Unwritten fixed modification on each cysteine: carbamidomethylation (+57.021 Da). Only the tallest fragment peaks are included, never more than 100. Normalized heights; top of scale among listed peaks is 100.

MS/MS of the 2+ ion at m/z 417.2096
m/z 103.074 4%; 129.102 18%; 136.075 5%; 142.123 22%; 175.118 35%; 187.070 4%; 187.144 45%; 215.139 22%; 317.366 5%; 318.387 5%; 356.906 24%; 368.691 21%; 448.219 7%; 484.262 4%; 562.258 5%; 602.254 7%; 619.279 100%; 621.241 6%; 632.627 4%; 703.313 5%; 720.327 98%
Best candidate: ITGNSGER - 99%
Chemical formula: C32H56N12O14
Monoisotopic mass: 832.4039 Da
Bonds covered: 5 of 7
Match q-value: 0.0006
Source protein: Copper chaperone for superoxide dismutase (CCS, O14618)
Position in protein: 217-224
Order not fixed by the main ion series: S5-E7
Ion assignments: y1+ +R = 175.118 | y4+ +SGE = 448.219 | y5+ +N = 562.258 | y6+ +G = 619.279 | y7+ +T = 720.327 | b2+ +IT = 215.139 | y6-NH3+ = 602.254 | a2+ = 187.144 | GE internal = 187.070

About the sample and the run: Sample source (organism): Homo sapiens. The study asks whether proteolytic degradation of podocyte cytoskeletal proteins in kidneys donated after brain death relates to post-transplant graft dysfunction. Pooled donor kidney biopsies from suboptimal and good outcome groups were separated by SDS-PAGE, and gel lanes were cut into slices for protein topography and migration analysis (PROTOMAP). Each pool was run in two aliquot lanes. The enzyme used for digestion was trypsin. Acquired on Q Exactive HF.